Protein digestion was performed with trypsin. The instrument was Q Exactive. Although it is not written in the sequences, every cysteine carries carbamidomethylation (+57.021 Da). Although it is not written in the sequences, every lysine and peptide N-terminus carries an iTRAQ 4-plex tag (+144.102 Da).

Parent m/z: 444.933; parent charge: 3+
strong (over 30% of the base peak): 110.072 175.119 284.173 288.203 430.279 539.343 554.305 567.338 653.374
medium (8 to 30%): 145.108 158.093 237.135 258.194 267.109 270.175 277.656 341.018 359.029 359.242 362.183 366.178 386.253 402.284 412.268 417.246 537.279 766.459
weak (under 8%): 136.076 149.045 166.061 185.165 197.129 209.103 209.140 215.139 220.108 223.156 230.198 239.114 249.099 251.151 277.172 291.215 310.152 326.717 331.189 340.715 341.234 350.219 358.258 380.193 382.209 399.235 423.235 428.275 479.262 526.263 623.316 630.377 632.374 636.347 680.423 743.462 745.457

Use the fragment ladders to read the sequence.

The uncharged mass of the precursor at m/z 444.933 (3+) is 1331.777 Da.

Reading from the C-terminal end, the y series starts at water plus a proton (19.018):
y1 175.119: +156.101 = R
y2 288.203: +113.084 = L/I
y3 417.246: +129.043 = E
y4 554.305: +137.059 = H
y5 653.374: +99.069 = V
y6 766.459: +113.085 = L/I
Whole peptide (MH+) minus the last y ion: 566.33 = a gap, left open

b ladder, starting at 1.007 for a proton, read from the N-terminus:
b1 258.194: +257.187 = L/I with the terminal +144.10
b2 359.242: +101.048 = T
b3 430.279: +71.037 = A
b4 567.338: +137.059 = H
b5 680.423: +113.085 = L/I

So the match is ITAHLVHELR, and its mass works out to 1331.780 Da. Note that the steps do not separate L from I.

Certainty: secure, 99%
Marked peaks: 110.072 imm. H | 145.108 cleaved tag | 158.093 y1-17 | 175.119 y1 | 209.103 AH internal | 209.140 VH-28 internal | 223.156 HL-28 internal | 230.198 a1 | 237.135 VH internal | 239.114 HE-28 internal | 249.099 HE-18 internal | 251.151 HL internal | 258.194 b1 | 267.109 HE internal | 277.656 y4^2 | 284.173 b4^2 | 288.203 y2 | 310.152 TAH internal | 340.715 b5^2 | 341.234 b2-18 | 350.219 HLV internal | 359.242 b2 | 362.183 HEL-18 internal | 366.178 VHE internal | 380.193 HEL internal | 399.235 y3-18 | 402.284 a3 | 412.268 b3-18 | 417.246 y3 | 423.235 TAHL internal | 430.279 b3 | 479.262 LVHE internal | 537.279 y4-17 | 539.343 a4 | 554.305 y4 | 567.338 b4 | 636.347 y5-17 | 653.374 y5 | 680.423 b5 | 766.459 y6